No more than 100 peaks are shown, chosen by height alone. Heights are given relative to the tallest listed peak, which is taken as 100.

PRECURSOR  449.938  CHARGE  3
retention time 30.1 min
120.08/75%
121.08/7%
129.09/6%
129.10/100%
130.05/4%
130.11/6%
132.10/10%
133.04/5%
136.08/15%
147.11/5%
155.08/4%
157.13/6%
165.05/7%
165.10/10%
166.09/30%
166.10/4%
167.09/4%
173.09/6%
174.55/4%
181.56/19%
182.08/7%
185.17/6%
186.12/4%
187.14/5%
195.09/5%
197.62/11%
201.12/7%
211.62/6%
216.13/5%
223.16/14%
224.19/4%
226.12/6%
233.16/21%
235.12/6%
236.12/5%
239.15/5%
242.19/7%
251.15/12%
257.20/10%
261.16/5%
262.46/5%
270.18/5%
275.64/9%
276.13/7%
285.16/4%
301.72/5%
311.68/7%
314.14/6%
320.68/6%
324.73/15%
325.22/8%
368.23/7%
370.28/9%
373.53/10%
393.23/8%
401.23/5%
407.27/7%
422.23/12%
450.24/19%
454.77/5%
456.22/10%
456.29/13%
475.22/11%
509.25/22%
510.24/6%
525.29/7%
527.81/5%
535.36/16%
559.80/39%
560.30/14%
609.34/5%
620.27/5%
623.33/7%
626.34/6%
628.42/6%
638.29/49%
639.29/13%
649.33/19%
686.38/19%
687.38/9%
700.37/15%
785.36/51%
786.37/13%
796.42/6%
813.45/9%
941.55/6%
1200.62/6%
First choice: KKQAEDIKKIF, probability 99%
PTMs: none
Molecular formula: C62H106N16O17
Matched intensity: 33%
Backbone bonds with an ion: 6 of 10
Protein: Calcium/calmodulin-dependent protein kinase type 1D (CAMK1D, Q8IU85)
Protein positions: 13-23
Neutral mass: 1346.792 Da
Order taken from the database: Q3-A4, E5-D6, K9-I10
Fragment annotation: 129.10 -> b2++ | 120.08 -> imm. F | 166.09 -> y1 | 535.36 -> y4 | 324.73 -> y5++ | 700.37 -> b6 | 456.29 -> b4 | 257.20 -> b2 | 370.28 -> internal-IKK | 813.45 -> b7 | 325.22 -> y5++ iso1 | 121.08 -> imm. F iso1 | 407.27 -> y3 | 368.23 -> b3-NH3 | 796.42 -> b7-NH3 | 941.55 -> b8 | 261.16 -> y2-H2O | 167.09 -> y1 iso1

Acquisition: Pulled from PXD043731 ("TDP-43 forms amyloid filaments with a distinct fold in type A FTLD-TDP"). Taxon: Homo sapiens. Digest: chymotrypsin. These are HCD spectra acquired on Orbitrap Eclipse.